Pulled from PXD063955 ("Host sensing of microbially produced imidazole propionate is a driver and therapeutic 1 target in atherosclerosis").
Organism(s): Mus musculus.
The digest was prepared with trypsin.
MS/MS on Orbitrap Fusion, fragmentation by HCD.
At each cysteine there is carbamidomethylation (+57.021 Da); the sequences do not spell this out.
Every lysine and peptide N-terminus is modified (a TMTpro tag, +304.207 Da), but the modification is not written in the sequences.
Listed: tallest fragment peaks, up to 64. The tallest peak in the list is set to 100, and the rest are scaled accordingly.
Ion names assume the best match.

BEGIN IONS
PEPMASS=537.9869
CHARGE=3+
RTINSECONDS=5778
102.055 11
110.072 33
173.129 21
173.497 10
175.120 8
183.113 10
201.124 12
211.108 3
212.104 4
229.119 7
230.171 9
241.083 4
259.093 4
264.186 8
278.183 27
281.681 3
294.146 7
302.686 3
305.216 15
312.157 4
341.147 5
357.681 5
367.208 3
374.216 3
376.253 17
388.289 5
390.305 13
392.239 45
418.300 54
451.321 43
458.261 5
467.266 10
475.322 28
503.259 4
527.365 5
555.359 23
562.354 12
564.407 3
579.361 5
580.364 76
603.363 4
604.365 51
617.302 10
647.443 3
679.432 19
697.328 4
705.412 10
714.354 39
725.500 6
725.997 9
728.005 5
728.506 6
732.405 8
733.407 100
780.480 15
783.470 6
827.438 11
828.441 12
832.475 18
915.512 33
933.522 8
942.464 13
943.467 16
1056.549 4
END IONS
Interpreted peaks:
b4: 733.407
y2: 580.364
b3: 604.365
y1: 451.321
b6-H2O: 915.512
b2: 475.322
int(VT-CO): 173.129
y3: 679.432
b5: 832.475
b1: 376.253
y4: 780.480
intact tag: 305.216
y2-H2O: 562.354
int(VT): 201.124
immonium E: 102.055
int(VT-H2O): 183.113
a4: 705.412
b6: 933.522
int(VE): 229.119
int(EE): 259.093
int(EE-H2O): 241.083
y2-H2O 2+: 281.681
int(VE-H2O): 211.108
Leading candidate: AVEEVTVEK
Assignment confidence: 99%
Formula: C59[13C]14H124N12[15N]4O23
Mass error: +0.8 ppm
Intensity explained: 53%
Bond coverage: 8 of 8
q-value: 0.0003
Source protein: Tight junction protein 1 (Tjp1, P39447)
Residues: 366-374
Species: Mus musculus
Observed mass: 1610.939 Da
Residues whose order the peaks leave open: none
Probably mixed in: IHIDLPNEQAR/3 at m/z 537.30, with y1 175.120, y3 374.216, y4 503.259, b2 555.359, y5 617.302, y6 714.354, b4 783.470, y7 827.438, y8 942.464